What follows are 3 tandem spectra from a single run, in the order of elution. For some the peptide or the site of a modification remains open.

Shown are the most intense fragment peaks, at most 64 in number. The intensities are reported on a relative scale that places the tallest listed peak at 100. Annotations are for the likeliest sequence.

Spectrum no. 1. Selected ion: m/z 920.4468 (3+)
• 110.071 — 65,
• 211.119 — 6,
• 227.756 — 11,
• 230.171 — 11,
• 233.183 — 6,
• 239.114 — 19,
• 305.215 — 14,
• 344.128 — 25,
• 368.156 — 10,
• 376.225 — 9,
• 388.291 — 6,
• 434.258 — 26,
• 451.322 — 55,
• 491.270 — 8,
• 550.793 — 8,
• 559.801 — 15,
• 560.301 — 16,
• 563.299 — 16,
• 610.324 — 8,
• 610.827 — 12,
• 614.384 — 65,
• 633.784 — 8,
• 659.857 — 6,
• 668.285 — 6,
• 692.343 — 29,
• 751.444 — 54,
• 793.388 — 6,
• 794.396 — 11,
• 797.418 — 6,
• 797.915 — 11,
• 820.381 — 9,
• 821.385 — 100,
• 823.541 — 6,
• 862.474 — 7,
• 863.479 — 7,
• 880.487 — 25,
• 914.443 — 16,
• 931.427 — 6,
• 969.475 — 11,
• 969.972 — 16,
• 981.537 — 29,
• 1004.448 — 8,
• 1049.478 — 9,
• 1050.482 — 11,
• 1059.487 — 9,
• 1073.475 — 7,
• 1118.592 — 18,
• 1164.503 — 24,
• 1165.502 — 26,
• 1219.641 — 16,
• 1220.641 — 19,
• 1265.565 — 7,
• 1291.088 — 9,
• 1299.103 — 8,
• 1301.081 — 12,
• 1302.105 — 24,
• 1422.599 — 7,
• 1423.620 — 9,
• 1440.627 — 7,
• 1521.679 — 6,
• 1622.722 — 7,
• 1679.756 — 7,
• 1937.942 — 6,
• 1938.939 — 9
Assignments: 110.071 immonium H, 211.119 internal TH-CO, 239.114 internal TH, 305.215 cleaved tag, 344.128 internal PMD, 368.156 internal HTE, 376.225 y3²⁺, 434.258 b1, 451.322 y1, 491.270 y5²⁺, 550.793 y6-H2O²⁺, 559.801 y6²⁺, 560.301 y6²⁺ 13C, 563.299 b2, 610.324 y7²⁺, 610.827 y7²⁺ 13C, 614.384 y2, 659.857 y8²⁺, 692.343 b3, 751.444 y3, 793.388 a4, 794.396 a4 13C, 797.418 y11²⁺, 797.915 y11²⁺ 13C, 821.385 b4, 862.474 y4-H2O, 863.479 y4-H2O 13C, 880.487 y4, 981.537 y5, 1049.478 b6, 1050.482 b6 13C, 1118.592 y6, 1164.503 b7, 1165.502 b7 13C, 1219.641 y7, 1220.641 y7 13C, 1265.565 b8
Putative peptide: (tmtpro)-EEEEPMDTSSVTHTEHYK(tmtpro) selected as M+2
Certainty: 99%
Cleavages seen: 15 of 17
Species: Homo sapiens

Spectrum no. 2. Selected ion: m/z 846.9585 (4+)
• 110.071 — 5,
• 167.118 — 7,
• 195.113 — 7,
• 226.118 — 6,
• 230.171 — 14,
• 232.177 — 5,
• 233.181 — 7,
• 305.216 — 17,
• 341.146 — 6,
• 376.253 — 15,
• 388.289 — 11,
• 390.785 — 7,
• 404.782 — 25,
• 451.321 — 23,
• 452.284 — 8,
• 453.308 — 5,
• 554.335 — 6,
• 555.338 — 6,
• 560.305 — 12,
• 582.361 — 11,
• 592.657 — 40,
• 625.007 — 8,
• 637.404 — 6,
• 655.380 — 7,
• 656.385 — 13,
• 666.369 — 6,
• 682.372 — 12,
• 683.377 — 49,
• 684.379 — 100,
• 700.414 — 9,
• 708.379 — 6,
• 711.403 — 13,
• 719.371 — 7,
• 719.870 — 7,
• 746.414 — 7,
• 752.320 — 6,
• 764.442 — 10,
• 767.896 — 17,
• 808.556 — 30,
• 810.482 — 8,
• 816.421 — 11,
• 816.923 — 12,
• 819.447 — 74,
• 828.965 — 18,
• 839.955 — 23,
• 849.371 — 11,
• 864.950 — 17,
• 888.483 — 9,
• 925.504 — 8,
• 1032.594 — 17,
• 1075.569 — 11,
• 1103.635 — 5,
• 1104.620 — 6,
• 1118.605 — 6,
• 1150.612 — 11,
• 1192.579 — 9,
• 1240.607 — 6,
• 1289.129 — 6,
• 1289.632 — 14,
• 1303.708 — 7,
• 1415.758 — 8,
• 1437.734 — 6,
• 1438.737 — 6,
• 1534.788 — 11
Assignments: nothing assigned
Putative peptide: no reliable match

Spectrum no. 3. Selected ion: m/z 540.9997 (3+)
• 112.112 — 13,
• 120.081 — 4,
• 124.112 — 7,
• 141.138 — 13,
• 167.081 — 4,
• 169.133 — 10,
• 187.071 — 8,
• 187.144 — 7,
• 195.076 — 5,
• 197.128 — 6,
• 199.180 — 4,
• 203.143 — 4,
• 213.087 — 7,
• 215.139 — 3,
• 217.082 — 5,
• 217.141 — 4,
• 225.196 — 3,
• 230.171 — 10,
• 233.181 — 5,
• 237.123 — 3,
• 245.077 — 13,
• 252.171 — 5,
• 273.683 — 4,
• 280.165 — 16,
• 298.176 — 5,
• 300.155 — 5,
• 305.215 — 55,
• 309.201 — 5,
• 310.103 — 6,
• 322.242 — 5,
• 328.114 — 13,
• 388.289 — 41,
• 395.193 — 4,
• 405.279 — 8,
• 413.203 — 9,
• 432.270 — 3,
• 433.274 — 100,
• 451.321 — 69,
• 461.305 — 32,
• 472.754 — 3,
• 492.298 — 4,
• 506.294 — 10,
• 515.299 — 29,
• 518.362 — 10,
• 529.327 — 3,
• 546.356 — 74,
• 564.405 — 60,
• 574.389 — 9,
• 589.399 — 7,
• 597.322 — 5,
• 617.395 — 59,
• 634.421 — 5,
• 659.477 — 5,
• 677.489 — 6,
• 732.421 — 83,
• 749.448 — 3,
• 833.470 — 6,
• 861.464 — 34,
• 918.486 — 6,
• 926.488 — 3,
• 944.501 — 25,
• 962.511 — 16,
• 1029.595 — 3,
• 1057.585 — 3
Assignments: 169.133 internal T(-h2o)L-CO, 187.071 internal AD, 195.076 internal ET(-h2o)-H2O, 197.128 internal T(-h2o)L, 213.087 internal ET(-h2o), 217.082 internal DE-CO, 245.077 internal DE, 300.155 internal LAD, 305.215 cleaved tag, 310.103 internal DET(-h2o)-H2O, 328.114 internal DET(-h2o), 405.279 a1, 433.274 b1, 451.321 y1, 518.362 a2, 529.327 b2-NH3, 546.356 b2, 564.405 y2, 589.399 a3, 617.395 b3, 659.477 y3-H2O, 677.489 y3, 732.421 b4, 833.470 a5, 861.464 b5, 926.488 b6-H2O, 944.501 b6, 1029.595 a7, 1057.585 b7
Putative peptide: (tmtpro)-QLADET(-h2o)LLK(tmtpro)
Certainty: 90%
Cleavages seen: 8 of 8
Species: Homo sapiens

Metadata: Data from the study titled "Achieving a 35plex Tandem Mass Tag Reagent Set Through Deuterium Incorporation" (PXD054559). Origin (species): Homo sapiens. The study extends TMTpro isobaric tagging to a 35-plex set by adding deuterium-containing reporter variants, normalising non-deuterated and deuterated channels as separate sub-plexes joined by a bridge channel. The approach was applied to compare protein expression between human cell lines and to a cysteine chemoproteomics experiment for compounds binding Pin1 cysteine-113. Cleaved with trypsin. These are HCD spectra.